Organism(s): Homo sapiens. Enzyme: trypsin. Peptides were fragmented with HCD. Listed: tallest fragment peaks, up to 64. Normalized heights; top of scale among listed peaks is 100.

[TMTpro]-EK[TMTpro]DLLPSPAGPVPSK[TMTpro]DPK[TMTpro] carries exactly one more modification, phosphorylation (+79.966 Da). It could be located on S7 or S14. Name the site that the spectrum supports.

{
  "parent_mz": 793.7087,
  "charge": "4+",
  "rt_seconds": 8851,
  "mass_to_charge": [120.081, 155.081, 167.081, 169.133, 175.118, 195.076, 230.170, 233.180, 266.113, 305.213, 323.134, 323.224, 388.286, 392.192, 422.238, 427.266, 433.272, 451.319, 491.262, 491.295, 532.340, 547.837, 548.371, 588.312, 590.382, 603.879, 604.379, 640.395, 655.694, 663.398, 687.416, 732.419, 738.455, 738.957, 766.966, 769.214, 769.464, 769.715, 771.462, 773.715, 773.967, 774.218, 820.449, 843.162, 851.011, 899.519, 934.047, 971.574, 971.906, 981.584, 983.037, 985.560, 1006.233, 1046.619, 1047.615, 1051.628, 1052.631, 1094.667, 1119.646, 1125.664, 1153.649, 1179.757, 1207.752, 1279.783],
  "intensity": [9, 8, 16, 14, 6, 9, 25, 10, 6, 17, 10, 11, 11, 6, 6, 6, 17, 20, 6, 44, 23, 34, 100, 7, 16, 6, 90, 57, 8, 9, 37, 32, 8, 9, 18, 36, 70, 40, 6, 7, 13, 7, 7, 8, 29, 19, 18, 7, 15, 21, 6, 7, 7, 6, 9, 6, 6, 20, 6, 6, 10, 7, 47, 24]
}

The assignment to S7 agrees with y6^2 at 640.395, y11^2 at 851.011 and y6 at 1279.783, while the assignment to S14 does not. Modification site S7, peptide [TMTpro]-EK[TMTpro]DLLPS[Phospho]PAGPVPSK[TMTpro]DPK[TMTpro].

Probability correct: 0.99
Peak assignments: y1 +K[TMTpro] = 451.319, y2 +P = 548.371, y3 +D = 663.398, y6 +PSK[TMTpro] = 1279.783, y6^2 = 640.395, y6^3 = 427.266, y8^2 +PV = 738.455, y9^2 +G = 766.966, y11^2 +PA = 851.011, y13^2 +PS[Phospho] = 983.037, y13^3 = 655.694, b3 +[TMTpro]-EK[TMTpro]D = 981.584, b3^2 = 491.295, b4 +L = 1094.667, b4^2 = 547.837, b5 +L = 1207.752, b5^2 = 604.379, b9^2 = 820.449, y13-98^2 = 934.047, b7-98^2 = 687.416, b9-98^2 = 771.462, a5 = 1179.757, p-98^4 = 769.214, int. GP = 155.081, int. PAGPV = 422.238, int. PSK[TMTpro]D = 732.419, intact tag = 305.213, y8^2 13C = 738.957, p-98^4 13C = 769.464, p-98^4 13C2 = 769.715